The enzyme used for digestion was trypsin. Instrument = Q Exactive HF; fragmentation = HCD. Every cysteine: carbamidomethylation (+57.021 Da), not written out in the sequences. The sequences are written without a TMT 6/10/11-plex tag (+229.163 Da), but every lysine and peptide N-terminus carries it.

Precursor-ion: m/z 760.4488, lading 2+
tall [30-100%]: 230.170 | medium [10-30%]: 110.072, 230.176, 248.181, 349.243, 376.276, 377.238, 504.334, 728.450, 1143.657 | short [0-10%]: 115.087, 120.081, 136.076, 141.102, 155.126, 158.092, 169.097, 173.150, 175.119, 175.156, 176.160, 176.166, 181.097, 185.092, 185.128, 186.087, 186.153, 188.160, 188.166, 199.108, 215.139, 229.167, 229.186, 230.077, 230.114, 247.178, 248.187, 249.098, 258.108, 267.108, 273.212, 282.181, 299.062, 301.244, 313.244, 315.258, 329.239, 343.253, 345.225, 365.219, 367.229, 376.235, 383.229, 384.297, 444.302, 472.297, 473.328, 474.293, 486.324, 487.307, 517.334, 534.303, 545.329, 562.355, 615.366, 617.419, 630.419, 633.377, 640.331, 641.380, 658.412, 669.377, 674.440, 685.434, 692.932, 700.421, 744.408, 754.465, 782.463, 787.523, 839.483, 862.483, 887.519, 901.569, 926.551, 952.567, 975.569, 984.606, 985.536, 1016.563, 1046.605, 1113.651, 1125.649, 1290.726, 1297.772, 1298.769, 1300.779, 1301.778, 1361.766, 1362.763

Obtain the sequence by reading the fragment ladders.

Neutral mass 1518.883 Da (precursor m/z 760.4488, 2+).

Starting from water plus a proton (19.018), the y series reads from the C-terminus:
y1 376.276: +357.258 = K(+229.16)
y2 504.334: +128.058 = Q
y3 633.377: +129.043 = E
y5 862.483: +229.106 = possibly Q + T (order not shown)
y6 975.569: +113.086 = L/I
y7 1046.605: +71.036 = A
y8 1143.657: +97.052 = P
Delta mass, final y ion to intact peptide (MH+): 376.23 = F with the terminal +229.16

b ions, from the N-terminus, starting at a proton (1.007):
b1 377.238: +376.231 = F with the terminal +229.16
b2 474.293: +97.055 = P
b3 545.329: +71.036 = A
b4 658.412: +113.083 = L/I
b6 887.519: +229.107 = possibly Q + T (order not shown)
b7 1016.563: +129.044 = E
From the final b ion to the whole peptide (MH+ minus water): 485.32 = possibly K(+229.16) + Q (order not shown)

Partial sequence: FPAL<gap 229.107>EQK. L stands for leucine or isoleucine, which have the same mass.

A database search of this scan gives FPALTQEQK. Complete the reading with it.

TQ weighs 229.106, for the gap of 229.107.
Total: 1518.881 Da calculated, 1518.883 Da from the precursor.

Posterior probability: 0.99
Fragment ions: 120.08 = F immonium, 230.17 = intact tag, 282.18 = int PAL, 349.24 = a(1), 376.28 = y(1), 377.24 = b(1), 383.23 = int PALT, 474.29 = b(2), 486.32 = y(2)-H2O, 487.31 = y(2)-NH3, 504.33 = y(2), 517.33 = a(3), 545.33 = b(3), 615.37 = y(3)-H2O, 630.42 = a(4), 633.38 = y(3), 640.33 = int PALTQE, 658.41 = b(4), 744.41 = y(4)-NH3, 862.48 = y(5), 887.52 = b(6), 975.57 = y(6), 1016.56 = b(7), 1046.61 = y(7), 1125.65 = y(8)-H2O, 1143.66 = y(8)